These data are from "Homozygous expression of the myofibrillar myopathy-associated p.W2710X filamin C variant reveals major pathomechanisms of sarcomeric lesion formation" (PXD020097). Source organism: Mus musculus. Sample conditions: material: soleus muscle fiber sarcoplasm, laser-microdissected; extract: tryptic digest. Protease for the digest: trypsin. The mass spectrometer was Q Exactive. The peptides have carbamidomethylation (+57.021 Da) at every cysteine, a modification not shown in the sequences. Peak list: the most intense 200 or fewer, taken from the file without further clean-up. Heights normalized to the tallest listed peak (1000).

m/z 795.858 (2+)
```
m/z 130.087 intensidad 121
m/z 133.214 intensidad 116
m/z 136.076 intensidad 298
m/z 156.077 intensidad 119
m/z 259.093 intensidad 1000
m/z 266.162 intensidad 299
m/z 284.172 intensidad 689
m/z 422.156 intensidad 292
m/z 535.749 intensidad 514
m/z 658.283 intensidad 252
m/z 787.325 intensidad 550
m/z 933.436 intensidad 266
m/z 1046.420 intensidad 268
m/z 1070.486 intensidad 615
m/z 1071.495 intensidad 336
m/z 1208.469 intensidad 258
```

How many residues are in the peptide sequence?
The peptide is 12 residues long.

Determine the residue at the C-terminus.
K, lysine.

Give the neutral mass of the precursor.
A neutral mass of 1589.701 Da follows from (m/z − 1.00728) × 2.

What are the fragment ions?
b2 259.093, y2 284.172, y8 1070.486, b6 787.325, y8++ 535.749, y8 isotope 1071.495, y2-H2O 266.162, immonium Y 136.076, b3 422.156, y7 933.436, b9 1208.469, b5 658.283, y1-NH3 130.087

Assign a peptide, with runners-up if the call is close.
EEYVHEEEYVHK
Confidence in the match: very strong
Alternative assignments: none

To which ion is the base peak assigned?
That peak, m/z 259.093, is b2: the first 2 residues (EE), charge 1+.

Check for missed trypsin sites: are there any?
None were missed.